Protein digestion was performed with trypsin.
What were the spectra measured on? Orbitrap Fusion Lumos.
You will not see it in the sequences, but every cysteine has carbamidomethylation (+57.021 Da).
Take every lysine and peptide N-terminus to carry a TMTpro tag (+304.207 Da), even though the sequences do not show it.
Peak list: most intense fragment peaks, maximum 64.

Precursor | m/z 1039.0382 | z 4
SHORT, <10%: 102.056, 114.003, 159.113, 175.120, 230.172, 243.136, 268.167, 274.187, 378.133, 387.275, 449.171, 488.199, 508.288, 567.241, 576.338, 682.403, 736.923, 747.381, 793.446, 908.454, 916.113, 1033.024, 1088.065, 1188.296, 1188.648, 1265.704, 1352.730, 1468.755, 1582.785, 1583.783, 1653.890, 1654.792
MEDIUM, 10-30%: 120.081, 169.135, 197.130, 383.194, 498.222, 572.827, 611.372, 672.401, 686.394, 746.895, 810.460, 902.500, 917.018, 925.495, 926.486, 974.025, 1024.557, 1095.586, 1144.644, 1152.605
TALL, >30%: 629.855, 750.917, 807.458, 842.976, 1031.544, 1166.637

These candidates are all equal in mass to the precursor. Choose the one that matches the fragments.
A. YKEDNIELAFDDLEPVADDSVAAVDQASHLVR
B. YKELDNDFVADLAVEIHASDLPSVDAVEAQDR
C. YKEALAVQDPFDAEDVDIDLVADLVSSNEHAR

Answer A: YKEDNIELAFDDLEPVADDSVAAVDQASHLVR. Matched ions (b and y): 24 for A, 3 for B and 1 for C.

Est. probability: 99%
Fragment ions: 102.056 is E immonium, 120.081 is F immonium, 169.135 is internal-PV-CO, 175.120 is y1, 197.130 is internal-PV, 243.136 is internal-IE, 268.167 is internal-PVA, 274.187 is y2, 378.133 is internal-FDD, 383.194 is internal-PVAD, 387.275 is y3, 449.171 is internal-AFDD, 498.222 is internal-PVADD, 572.827 is b4++, 611.372 is y5, 629.855 is b5++, 682.403 is y6, 686.394 is b6++, 750.917 is b7++, 793.446 is y7-NH3, 807.458 is b8++, 810.460 is y7, 842.976 is b9++, 908.454 is y8-NH3, 925.495 is y8, 974.025 is b11++, 1024.557 is y9, 1031.544 is b12++, 1088.065 is b13++, 1095.586 is y10, 1144.644 is b4, 1152.605 is b14++, 1166.637 is y11, 1265.704 is y12, 1352.730 is y13, 1582.785 is y15, 1583.783 is y15 isotope